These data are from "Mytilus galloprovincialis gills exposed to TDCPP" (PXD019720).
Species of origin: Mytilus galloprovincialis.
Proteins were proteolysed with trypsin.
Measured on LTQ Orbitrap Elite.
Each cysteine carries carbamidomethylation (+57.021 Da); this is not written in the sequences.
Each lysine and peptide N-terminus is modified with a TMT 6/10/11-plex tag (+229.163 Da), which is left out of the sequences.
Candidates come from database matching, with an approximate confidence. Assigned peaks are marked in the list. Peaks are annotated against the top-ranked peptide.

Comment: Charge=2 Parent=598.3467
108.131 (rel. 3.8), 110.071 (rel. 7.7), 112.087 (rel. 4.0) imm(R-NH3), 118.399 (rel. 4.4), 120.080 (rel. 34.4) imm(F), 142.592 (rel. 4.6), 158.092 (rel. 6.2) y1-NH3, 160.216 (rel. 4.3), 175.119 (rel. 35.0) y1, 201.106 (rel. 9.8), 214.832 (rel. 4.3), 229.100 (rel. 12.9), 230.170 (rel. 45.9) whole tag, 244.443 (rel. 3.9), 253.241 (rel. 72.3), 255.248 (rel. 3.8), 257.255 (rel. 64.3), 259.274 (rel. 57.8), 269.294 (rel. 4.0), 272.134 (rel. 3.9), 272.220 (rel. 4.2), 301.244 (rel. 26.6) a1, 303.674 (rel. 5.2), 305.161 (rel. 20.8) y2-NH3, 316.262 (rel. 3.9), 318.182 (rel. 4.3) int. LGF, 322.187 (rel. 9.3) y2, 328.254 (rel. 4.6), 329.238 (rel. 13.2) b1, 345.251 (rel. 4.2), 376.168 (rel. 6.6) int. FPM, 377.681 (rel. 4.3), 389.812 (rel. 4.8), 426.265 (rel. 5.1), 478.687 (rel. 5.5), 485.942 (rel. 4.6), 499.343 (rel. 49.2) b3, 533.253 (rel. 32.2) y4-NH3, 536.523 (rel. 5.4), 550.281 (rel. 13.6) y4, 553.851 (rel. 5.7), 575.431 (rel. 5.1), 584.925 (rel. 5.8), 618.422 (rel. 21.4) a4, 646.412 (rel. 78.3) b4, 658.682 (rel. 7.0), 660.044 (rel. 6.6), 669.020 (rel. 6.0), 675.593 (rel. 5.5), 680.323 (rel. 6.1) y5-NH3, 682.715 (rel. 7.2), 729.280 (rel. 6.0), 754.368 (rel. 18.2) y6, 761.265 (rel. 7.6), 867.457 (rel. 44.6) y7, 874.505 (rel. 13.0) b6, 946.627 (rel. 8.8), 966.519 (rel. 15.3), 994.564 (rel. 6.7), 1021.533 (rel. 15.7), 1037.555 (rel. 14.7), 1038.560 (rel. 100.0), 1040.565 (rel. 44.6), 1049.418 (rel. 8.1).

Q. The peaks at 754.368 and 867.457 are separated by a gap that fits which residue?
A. The spacing comes out at 113.089. That corresponds to leucine or isoleucine (L/I), residue mass 113.084.

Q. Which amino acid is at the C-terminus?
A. Arginine (R)

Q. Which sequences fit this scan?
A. VLGFPMFR
ID confidence: 0.99

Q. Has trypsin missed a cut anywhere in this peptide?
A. No.

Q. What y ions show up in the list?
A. y1, y2, y4, y6 and y7.

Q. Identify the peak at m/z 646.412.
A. The peak at m/z 646.412 comes from b4, that is, the first 4 residues (VLGF), charge 1+.